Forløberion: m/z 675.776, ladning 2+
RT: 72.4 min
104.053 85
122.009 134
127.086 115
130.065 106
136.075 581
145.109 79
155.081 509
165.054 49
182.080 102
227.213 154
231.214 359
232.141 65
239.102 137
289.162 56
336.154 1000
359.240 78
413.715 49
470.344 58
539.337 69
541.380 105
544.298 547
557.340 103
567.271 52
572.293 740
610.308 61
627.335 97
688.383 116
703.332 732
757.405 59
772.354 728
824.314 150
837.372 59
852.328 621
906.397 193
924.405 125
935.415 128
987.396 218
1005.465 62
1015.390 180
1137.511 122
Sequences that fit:
* [iTRAQ4plex]-SGPWMC[Methylthio]YPGY, near certain
Modified residues: an iTRAQ 4-plex tag on the N-terminus and methylthio (MMTS) blocking on C6 | Explained intensity: 64% | Cleavages seen: 8 of 9 | Specificity: one end was not made by the enzyme | Order taken from the database: P3-W4
Peaks accounted for: imm. M 104.053, internal GP-CO 127.086, imm. Y 136.075, tag ion 145.109, internal GP 155.081, y1 182.080, b1 232.141, y2 239.102, b2 289.162, y3 336.154, a4 544.298, b4 572.293, b5 703.332, b6 852.328, a7 987.396, b7 1015.390

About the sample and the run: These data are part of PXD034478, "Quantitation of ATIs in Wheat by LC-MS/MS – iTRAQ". Species listed for the study: Triticum aestivum and Triticum turgidum subsp. durum. Amylase/trypsin inhibitors (ATIs) were silenced in common wheat (Bobwhite, by RNAi) and durum wheat (Svevo, by CRISPR-Cas9 editing), and controls and silenced lines were compared by several LC-MS/MS quantitation approaches. In this iTRAQ dataset each durum or common wheat repetition combined the control cultivar (two channels) and one silenced line (two channels) in a 4-plex, fractionated into 12 high-pH fractions. Sample details: material: wholemeal flour (grain); extract: total extractable protein (50% 1-propanol, Tris-HCl, DTT), tryptic peptides; itraq mix: control cultivar (114, 116) and ATI-silenced line (115, 117). Enzyme used for proteolysis: trypsin. Note that the instrument was Q Exactive HF.